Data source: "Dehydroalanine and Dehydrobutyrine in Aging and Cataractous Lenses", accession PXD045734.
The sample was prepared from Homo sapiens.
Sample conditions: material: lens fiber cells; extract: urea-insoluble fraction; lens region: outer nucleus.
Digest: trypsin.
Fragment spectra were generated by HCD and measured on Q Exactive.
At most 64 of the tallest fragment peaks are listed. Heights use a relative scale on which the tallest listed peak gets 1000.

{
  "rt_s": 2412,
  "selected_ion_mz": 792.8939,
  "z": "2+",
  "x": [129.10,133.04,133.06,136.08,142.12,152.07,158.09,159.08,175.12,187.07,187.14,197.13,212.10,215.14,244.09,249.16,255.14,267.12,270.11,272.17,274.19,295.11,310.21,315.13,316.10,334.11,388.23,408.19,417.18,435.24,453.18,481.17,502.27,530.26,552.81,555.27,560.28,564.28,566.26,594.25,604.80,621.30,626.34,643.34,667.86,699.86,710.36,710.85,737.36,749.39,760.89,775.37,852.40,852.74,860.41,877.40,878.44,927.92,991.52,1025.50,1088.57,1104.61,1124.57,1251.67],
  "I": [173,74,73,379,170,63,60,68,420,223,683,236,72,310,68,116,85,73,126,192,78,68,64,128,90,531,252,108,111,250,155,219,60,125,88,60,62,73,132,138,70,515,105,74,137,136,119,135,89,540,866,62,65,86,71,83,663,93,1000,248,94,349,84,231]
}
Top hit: GEM(ox)FILEKGEYPR
Confidence: confident, 99%
Alternatives: -
PTMs: oxidation on M3
Molecular formula: C71H109N17O22S
Mass error: +5.0 ppm
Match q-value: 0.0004
From protein: Beta-crystallin B1 (CRYBB1, P53674)
Organism: Homo sapiens
Measured neutral mass: 1583.773 Da
Order not shown by the fragments: G1-E2
Ion assignments:
136.08,Y immonium
158.09,y1-NH3
159.08,a2
175.12,y1
187.07,b2
255.14,y2-NH3
267.12,int M(ox)F-CO
270.11,b3-CH4SO
272.17,y2
295.11,int M(ox)F
316.10,b3-H2O
334.11,b3
408.19,int M(ox)FI
417.18,b4-CH4SO
435.24,y3
453.18,a4
481.17,b4
530.26,b5-CH4SO
552.81,y9++
564.28,y4
566.26,a5
594.25,b5
621.30,y5
626.34,y10++
643.34,b6-CH4SO
667.86,y11-CH4SO++
699.86,y11++
749.39,y6
760.89,p-CH4SO++
878.44,y7
991.52,y8
1104.61,y9
1251.67,y10